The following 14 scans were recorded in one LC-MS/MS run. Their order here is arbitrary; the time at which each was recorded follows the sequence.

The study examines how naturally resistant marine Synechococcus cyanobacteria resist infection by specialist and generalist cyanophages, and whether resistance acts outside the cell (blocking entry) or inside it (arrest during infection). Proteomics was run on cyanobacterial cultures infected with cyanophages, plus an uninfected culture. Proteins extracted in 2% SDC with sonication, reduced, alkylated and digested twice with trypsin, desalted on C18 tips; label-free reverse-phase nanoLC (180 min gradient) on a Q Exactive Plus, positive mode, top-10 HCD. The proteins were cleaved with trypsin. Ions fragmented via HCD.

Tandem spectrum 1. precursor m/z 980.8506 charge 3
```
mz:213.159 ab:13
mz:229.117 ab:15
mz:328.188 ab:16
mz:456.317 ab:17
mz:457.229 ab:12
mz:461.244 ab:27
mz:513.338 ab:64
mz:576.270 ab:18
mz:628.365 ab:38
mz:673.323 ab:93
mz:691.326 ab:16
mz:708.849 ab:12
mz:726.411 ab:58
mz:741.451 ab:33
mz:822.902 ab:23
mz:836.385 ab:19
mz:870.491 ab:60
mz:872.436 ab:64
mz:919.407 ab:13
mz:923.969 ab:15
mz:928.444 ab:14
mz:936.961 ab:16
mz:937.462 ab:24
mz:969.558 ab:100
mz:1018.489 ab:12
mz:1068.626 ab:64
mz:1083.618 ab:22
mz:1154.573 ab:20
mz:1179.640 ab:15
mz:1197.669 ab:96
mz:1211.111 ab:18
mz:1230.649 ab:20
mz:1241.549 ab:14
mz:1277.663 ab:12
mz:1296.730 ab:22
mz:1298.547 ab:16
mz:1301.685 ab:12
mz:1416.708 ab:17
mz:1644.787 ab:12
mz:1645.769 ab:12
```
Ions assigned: b2 = 213.159, int. LD = 229.117, b3 = 328.188, y4 = 456.317, b4 = 457.229, y5 = 513.338, y6 = 628.365, b6 = 726.411, y7 = 741.451, b15²⁺ = 822.902, y8 = 870.491, b16²⁺ = 872.436, b17-NH3²⁺ = 928.444, b17²⁺ = 936.961, b17²⁺+i = 937.462, y9 = 969.558, y10 = 1068.626, b9 = 1083.618, y11 = 1197.669, b10 = 1230.649, y12 = 1296.730, b11 = 1301.685, b12 = 1416.708, b15 = 1644.787
Sequence: VLDELRPFLM(+15.99)ADGGNVEVVELDGPIVK
Probability correct: 99%
Eluted at 224.2 min

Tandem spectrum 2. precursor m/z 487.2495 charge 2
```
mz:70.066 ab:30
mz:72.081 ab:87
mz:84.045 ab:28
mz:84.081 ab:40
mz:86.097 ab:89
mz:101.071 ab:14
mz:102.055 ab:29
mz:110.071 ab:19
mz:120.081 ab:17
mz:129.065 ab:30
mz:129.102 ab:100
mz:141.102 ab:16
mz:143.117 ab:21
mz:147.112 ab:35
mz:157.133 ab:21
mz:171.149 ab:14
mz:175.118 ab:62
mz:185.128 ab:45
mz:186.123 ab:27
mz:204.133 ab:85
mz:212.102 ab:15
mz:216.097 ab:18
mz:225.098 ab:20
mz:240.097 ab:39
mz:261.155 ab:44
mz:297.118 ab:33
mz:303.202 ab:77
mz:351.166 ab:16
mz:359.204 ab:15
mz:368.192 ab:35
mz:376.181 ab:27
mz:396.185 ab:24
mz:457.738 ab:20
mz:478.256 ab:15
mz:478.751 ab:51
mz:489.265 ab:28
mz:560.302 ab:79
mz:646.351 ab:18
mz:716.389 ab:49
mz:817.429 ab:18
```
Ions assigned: V immonium = 72.081, E-H2O immonium = 84.045, K-NH3 immonium = 84.081, L/I immonium = 86.097, Q immonium = 101.071, a1 = 102.055, y1-H2O = 129.102, y1 = 147.112, b2-H2O = 240.097, y2 = 261.155, b3-H2O = 297.118, y3 = 376.181, b4-H2O = 396.185, y4 = 489.265, y5 = 560.302, y7 = 716.389
Sequence: EQGVALDNK
Probability correct: 99%
Eluted at 64.4 min

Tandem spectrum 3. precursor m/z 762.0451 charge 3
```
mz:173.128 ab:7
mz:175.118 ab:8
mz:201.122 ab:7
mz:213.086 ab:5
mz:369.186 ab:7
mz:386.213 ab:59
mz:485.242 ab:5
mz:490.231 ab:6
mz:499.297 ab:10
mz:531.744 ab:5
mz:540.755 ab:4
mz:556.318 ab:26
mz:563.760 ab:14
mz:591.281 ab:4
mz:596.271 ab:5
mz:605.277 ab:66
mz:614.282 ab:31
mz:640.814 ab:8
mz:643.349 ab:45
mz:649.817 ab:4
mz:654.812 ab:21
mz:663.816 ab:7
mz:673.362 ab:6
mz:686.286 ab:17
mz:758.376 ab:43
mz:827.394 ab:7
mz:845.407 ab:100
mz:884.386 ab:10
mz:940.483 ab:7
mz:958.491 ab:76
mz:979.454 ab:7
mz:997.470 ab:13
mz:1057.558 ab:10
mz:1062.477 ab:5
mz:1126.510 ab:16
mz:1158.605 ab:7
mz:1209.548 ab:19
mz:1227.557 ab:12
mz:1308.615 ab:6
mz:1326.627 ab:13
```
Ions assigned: int. TV-CO = 173.128, y1 = 175.118, int. TV = 201.122, y3-NH3 = 369.186, y3 = 386.213, b10-H2O²⁺ = 490.231, y4 = 499.297, y5 = 556.318, b11²⁺ = 563.760, b12-H2O²⁺ = 605.277, b12²⁺ = 614.282, y6 = 643.349, b13-H2O²⁺ = 654.812, b13²⁺ = 663.816, b7 = 686.286, y7 = 758.376, y8-H2O = 827.394, y8 = 845.407, b9 = 884.386, y9-H2O = 940.483, y9 = 958.491, b10-H2O = 979.454, b10 = 997.470, y10 = 1057.558, b11 = 1126.510, y11 = 1158.605, b12-H2O = 1209.548, b12 = 1227.557, b13-H2O = 1308.615, b13 = 1326.627
Sequence: FGGESHAPTLETVLSDSGLPNR
Probability correct: 99%
Eluted at 186.6 min

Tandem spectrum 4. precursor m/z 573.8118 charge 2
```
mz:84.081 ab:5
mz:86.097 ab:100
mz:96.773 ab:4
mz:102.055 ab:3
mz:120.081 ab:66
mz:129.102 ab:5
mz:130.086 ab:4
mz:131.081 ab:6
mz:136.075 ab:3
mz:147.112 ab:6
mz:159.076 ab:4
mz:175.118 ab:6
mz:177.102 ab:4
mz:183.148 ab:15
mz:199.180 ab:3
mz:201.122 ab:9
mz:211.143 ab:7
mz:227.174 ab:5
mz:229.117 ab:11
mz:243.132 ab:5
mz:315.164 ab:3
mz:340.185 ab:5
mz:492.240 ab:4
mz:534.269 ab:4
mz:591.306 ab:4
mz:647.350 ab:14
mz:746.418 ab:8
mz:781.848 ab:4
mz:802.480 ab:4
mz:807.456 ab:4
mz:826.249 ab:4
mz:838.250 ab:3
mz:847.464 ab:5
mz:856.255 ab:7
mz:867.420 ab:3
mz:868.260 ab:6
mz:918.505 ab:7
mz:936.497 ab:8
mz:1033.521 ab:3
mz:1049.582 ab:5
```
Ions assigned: L/I immonium = 86.097, E immonium = 102.055, y1 = 175.118, a2 = 201.122, b2 = 229.117, int. LE = 243.132, y4 = 534.269, y5 = 647.350, y6 = 746.418, y7 = 847.464, y8 = 918.505, y9 = 1033.521
Sequence: LDATVLEVMR
Probability correct: 99%
Eluted at 171.4 min

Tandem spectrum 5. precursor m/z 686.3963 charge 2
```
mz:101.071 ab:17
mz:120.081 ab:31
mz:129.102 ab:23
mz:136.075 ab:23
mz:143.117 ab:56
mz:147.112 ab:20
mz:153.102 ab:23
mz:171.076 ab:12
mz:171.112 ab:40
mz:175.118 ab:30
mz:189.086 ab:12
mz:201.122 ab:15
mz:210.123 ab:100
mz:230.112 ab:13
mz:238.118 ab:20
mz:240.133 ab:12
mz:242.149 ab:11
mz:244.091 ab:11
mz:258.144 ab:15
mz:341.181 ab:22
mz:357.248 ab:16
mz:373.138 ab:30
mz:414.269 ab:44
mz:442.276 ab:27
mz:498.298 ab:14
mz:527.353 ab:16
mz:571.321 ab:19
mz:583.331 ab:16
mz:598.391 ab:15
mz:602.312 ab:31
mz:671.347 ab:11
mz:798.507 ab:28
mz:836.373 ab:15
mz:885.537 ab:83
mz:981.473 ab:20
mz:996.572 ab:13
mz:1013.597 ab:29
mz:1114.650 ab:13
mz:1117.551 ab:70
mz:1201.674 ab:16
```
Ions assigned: Q immonium = 101.071, y1-H2O = 129.102, a2 = 143.117, y1 = 147.112, b2-H2O = 153.102, int. ST-H2O = 171.076, b2 = 171.112, int. ST = 189.086, int. LS = 201.122, int. TQ = 230.112, b3-H2O = 240.133, int. ALG = 242.149, b3 = 258.144, b4-H2O = 341.181, y3 = 357.248, y4 = 414.269, y10-H2O²⁺ = 498.298, y5 = 527.353, y6 = 598.391, y8 = 798.507, y9 = 885.537, y10-NH3 = 996.572, y10 = 1013.597, y11 = 1114.650, y12 = 1201.674
Sequence: GLSTQSISALGPLK
Probability correct: 99%
Eluted at 161.5 min

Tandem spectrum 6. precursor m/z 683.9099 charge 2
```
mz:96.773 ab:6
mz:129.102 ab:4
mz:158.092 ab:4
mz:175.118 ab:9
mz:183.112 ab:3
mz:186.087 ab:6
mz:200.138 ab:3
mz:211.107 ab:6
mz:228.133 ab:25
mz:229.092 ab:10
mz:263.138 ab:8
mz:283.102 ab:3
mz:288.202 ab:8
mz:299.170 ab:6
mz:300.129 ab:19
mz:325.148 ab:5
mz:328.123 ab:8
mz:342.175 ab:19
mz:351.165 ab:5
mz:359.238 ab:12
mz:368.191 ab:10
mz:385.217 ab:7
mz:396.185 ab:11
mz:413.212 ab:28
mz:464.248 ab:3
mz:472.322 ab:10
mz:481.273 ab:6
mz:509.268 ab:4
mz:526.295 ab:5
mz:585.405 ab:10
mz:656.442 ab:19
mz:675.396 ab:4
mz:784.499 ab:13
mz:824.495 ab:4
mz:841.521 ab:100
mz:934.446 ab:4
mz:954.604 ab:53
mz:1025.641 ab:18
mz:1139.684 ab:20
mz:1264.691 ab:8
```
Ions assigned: y1-NH3 = 158.092, y1 = 175.118, int. NA = 186.087, a2 = 200.138, b2-NH3 = 211.107, b2 = 228.133, int. NN = 229.092, y2 = 288.202, int. NAL = 299.170, int. NNA = 300.129, b3-NH3 = 325.148, b3 = 342.175, y3 = 359.238, a4 = 385.217, b4-NH3 = 396.185, b4 = 413.212, y4 = 472.322, b5-NH3 = 509.268, b5 = 526.295, y5 = 585.405, y6 = 656.442, precursor-NH3²⁺ = 675.396, y7 = 784.499, y8-NH3 = 824.495, y8 = 841.521, y9 = 954.604, y10 = 1025.641, y11 = 1139.684
Sequence: INNALGQALLALR
Probability correct: 99%
Eluted at 212.2 min

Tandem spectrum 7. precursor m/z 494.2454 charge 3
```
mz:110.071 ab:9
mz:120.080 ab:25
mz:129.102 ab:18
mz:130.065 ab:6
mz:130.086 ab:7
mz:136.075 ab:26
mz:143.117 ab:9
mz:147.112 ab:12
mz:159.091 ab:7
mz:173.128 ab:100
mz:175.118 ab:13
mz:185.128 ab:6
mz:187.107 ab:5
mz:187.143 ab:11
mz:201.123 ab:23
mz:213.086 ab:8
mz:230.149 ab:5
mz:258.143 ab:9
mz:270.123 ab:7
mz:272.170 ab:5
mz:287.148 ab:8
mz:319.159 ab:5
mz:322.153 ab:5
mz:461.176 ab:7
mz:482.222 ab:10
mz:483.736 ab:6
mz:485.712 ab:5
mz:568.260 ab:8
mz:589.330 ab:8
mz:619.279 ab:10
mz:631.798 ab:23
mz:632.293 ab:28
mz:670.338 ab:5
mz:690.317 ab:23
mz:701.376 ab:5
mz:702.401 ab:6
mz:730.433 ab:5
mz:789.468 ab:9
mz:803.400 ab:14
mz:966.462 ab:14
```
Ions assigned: H immonium = 110.071, y1-H2O = 129.102, y1-NH3 = 130.086, Y immonium = 136.075, y1 = 147.112, W immonium = 159.091, a2 = 173.128, int. IA = 185.128, b2 = 201.123, y3 = 319.159, y4 = 482.222, y8²⁺ = 483.736, y9-NH3²⁺ = 568.260, y5 = 619.279, y10-H2O²⁺ = 631.798, y10-NH3²⁺ = 632.293, y6 = 690.317, y7 = 803.400, y8 = 966.462
Sequence: TVQWYIAHYGDK
Probability correct: 99%
Eluted at 151.4 min

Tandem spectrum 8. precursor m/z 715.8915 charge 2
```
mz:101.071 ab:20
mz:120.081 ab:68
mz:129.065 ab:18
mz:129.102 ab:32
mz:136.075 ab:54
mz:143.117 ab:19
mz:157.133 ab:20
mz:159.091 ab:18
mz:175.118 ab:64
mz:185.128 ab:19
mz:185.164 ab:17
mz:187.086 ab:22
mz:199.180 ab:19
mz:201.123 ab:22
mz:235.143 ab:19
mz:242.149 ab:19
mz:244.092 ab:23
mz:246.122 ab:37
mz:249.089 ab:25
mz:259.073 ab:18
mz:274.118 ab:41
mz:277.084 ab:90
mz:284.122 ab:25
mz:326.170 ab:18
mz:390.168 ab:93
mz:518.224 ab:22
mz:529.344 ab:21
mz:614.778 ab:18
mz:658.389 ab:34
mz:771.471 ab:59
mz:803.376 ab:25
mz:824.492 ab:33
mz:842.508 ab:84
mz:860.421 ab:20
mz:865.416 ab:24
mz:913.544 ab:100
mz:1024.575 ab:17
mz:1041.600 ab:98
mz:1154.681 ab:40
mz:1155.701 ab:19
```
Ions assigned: Q immonium = 101.071, int. AL-CO = 157.133, y1 = 175.118, int. AL = 185.128, int. LQ = 242.149, a2 = 249.089, b2-H2O = 259.073, b2 = 277.084, b3-CH4SO = 326.170, b3 = 390.168, b4 = 518.224, y4 = 529.344, y5 = 658.389, y6 = 771.471, y7-H2O = 824.492, y7 = 842.508, y8 = 913.544, y9-NH3 = 1024.575, y9 = 1041.600, y10 = 1154.681
Sequence: M(+15.99)ELQAALELLQR
Probability correct: 90%
Eluted at 202.1 min

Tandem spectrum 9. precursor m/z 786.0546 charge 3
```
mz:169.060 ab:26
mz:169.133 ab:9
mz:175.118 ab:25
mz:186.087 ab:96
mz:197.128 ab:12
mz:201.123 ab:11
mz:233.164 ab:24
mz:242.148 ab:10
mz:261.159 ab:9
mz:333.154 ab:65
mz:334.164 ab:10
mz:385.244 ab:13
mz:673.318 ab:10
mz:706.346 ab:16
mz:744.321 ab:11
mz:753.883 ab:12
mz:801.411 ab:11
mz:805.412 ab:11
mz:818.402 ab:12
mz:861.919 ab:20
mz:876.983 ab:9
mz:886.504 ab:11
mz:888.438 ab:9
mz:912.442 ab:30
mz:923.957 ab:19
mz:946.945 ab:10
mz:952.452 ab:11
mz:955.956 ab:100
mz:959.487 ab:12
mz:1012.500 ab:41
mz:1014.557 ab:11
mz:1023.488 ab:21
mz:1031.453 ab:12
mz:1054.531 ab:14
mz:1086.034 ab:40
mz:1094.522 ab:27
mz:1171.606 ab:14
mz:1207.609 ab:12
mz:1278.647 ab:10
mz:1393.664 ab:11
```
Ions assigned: b2-NH3 = 169.060, y1 = 175.118, b2 = 186.087, int. IS = 201.123, int. FI-CO = 233.164, int. FI = 261.159, b3 = 333.154, y6 = 706.346, y14²⁺ = 753.883, y7 = 805.412, y15²⁺ = 818.402, y16²⁺ = 861.919, y17²⁺ = 912.442, y18-CH4SO²⁺ = 923.957, y18-H2O²⁺ = 946.945, y8 = 952.452, y18²⁺ = 955.956, y9-CH4SO = 959.487, y19²⁺ = 1012.500, y9 = 1023.488, y20²⁺ = 1086.034, y10 = 1094.522, y11 = 1207.609, y12 = 1278.647, y13 = 1393.664
Sequence: GQFISTSEIDALAAM(+15.99)VSDSNKR
Probability correct: 99%
Eluted at 200.9 min

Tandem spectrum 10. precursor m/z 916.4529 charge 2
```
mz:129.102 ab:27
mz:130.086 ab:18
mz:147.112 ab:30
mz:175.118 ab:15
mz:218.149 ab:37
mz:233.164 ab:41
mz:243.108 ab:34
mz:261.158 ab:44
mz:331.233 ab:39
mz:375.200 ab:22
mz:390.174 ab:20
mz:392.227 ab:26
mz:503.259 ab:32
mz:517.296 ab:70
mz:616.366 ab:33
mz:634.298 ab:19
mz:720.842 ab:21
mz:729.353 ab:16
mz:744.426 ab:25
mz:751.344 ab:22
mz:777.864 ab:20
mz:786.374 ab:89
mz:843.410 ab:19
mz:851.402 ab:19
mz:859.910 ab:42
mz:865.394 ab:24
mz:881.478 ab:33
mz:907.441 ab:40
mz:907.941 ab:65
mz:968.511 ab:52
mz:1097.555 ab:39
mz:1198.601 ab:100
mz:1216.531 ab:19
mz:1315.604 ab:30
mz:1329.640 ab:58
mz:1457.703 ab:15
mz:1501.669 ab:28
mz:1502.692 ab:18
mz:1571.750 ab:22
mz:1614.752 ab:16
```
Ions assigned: y1-H2O = 129.102, y1-NH3 = 130.086, y1 = 147.112, y2 = 218.149, a2 = 233.164, int. NQ = 243.108, b2 = 261.158, y3 = 331.233, b3 = 375.200, int. FNQ = 390.174, b4 = 503.259, y5 = 517.296, y6 = 616.366, b5 = 634.298, y13-NH3²⁺ = 720.842, y13²⁺ = 729.353, y7 = 744.426, b13²⁺ = 751.344, y14-NH3²⁺ = 777.864, y14²⁺ = 786.374, y15-NH3²⁺ = 851.402, y15²⁺ = 859.910, y8 = 881.478, precursor-H2O²⁺ = 907.441, precursor-NH3²⁺ = 907.941, y9 = 968.511, y10 = 1097.555, y11 = 1198.601, b10 = 1216.531, b11 = 1315.604, y12 = 1329.640, y13 = 1457.703, b13 = 1501.669, y14 = 1571.750, b14 = 1614.752
Sequence: IFNQMTESHQVGELAK
Probability correct: 99%
Eluted at 127.4 min

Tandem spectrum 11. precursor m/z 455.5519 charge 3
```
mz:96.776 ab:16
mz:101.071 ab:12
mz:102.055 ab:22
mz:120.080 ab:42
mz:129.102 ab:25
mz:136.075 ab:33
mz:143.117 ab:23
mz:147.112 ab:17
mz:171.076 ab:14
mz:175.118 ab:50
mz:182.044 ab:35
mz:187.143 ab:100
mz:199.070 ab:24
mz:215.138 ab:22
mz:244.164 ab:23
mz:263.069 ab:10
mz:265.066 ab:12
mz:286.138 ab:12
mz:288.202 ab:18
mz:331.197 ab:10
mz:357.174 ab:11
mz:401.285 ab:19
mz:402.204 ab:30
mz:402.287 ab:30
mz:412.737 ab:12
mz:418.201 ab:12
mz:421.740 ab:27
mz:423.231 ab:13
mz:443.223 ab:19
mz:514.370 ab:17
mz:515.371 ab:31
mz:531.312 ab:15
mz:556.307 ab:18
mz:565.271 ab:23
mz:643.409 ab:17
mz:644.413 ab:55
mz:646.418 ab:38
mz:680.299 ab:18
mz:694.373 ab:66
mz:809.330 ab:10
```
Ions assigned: Q immonium = 101.071, E immonium = 102.055, b3-H2O²⁺ = 120.080, y1 = 175.118, y3 = 418.201, b5 = 443.223, b6 = 556.307, y4 = 565.271, y5 = 680.299
Sequence: KAGDALEDFQDR
Probability correct: 99%
Eluted at 111.8 min

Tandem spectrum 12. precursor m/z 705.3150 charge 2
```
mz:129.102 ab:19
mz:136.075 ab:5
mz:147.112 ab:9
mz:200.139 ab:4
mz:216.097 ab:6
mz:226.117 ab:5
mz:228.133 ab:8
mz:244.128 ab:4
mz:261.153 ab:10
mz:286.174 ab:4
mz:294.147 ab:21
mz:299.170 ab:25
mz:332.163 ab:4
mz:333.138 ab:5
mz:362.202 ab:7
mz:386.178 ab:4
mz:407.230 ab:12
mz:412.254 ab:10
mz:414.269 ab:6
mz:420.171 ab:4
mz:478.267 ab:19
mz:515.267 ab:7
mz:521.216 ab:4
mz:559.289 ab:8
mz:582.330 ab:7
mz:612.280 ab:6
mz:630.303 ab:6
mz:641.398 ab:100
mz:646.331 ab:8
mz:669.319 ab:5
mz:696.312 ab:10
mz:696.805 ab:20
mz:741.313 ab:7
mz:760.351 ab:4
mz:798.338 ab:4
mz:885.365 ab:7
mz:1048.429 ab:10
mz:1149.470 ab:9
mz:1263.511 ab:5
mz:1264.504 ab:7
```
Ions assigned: y1-H2O = 129.102, Y immonium = 136.075, y1 = 147.112, y2-NH3 = 244.128, y2 = 261.153, y3 = 362.202, b3 = 386.178, b5 = 612.280, y6 = 669.319, precursor-H2O²⁺ = 696.312, precursor-NH3²⁺ = 696.805, b6 = 741.313, b7 = 798.338, b8 = 885.365, b9 = 1048.429, b10 = 1149.470, b11 = 1263.511, b11+i = 1264.504
Sequence: RDNPEEGSYTNK
Probability correct: 99%
Eluted at 55.4 min

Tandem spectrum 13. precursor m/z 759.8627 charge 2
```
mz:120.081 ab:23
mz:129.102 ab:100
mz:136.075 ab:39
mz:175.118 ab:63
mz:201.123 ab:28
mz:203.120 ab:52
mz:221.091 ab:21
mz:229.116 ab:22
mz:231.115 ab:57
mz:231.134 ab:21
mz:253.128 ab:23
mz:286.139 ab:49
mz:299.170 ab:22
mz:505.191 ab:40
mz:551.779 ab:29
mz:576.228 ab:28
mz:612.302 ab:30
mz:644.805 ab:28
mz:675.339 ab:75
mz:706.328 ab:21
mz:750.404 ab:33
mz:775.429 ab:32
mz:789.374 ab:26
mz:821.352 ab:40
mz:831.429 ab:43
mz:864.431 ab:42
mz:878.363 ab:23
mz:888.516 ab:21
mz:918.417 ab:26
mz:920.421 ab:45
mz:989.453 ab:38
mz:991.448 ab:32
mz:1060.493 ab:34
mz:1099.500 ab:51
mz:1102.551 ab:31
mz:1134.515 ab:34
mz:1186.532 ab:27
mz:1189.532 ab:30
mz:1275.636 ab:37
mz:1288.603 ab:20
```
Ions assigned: F immonium = 120.081, y1 = 175.118, a2 = 203.120, b2 = 231.115, y11²⁺ = 644.805, y6 = 789.374, y7 = 918.417, y8 = 989.453, y9 = 1060.493, y10 = 1189.532, y11 = 1288.603
Sequence: MVVEAAESFGWHR
Probability correct: 99%
Eluted at 154.4 min

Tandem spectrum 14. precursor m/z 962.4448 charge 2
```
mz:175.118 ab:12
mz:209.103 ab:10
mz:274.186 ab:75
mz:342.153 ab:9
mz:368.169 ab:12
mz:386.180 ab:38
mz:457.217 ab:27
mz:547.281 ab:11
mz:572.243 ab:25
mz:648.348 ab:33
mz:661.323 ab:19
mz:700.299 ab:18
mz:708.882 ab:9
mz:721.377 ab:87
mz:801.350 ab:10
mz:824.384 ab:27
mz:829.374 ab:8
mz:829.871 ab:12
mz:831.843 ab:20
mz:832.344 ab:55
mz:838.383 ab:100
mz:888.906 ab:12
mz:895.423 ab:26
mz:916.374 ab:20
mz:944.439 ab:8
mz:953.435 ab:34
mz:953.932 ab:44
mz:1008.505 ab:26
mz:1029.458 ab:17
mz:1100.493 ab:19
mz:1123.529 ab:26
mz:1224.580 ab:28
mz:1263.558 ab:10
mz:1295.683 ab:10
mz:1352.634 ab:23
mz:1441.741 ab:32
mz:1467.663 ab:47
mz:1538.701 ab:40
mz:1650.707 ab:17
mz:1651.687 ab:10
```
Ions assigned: y1 = 175.118, int. HA = 209.103, y2 = 274.186, b3-H2O = 368.169, b3 = 386.180, b4 = 457.217, y5 = 547.281, b5 = 572.243, y6 = 661.323, b6 = 700.299, b7 = 801.350, y7 = 824.384, y15-H2O²⁺ = 829.374, y15-NH3²⁺ = 829.871, y15²⁺ = 838.383, y16²⁺ = 888.906, y8 = 895.423, b8 = 916.374, precursor-H2O²⁺ = 953.435, precursor-NH3²⁺ = 953.932, y9 = 1008.505, b9 = 1029.458, b10 = 1100.493, y10 = 1123.529, y11 = 1224.580, b11 = 1263.558, y12 = 1352.634, y13 = 1467.663, y14 = 1538.701, b15 = 1650.707
Sequence: FTHADQTDLAYNTGDVR
Probability correct: 99%
Eluted at 112.3 min